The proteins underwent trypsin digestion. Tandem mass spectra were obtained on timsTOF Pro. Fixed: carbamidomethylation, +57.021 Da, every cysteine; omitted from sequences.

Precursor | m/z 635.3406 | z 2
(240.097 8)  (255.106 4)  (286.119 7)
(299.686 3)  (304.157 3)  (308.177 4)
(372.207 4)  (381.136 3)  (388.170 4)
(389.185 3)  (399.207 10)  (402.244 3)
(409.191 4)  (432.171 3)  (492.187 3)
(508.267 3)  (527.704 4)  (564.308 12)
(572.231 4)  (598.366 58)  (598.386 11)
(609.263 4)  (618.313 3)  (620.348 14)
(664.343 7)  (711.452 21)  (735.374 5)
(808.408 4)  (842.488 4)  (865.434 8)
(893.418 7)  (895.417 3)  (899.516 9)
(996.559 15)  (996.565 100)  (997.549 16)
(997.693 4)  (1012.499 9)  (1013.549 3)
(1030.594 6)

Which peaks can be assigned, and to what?
996.565 → y9
598.366 → y5
711.452 → y6
564.308 → y10 2+
399.207 → internal-PGML
899.516 → y8
286.119 → internal-MPG
842.488 → y7
402.244 → y3

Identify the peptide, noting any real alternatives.
AAMPGMLPVLNR, 0.99

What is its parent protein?
Aspartyl/glutamyl-tRNA(Asn/Gln) amidotransferase subunit B (gatB, Q9A5L1), residues 54 to 65.

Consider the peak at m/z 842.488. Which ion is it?
m/z: 842.488 | Ion: y7 | Description: the last 7 residues (MLPVLNR), charge 1+

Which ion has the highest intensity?
The signal at m/z 996.565 corresponds to y9, namely the last 9 residues (PGMLPVLNR), charge 1+.

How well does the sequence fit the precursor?
By calculation the m/z is 635.3439, which means an error of -5.3 ppm.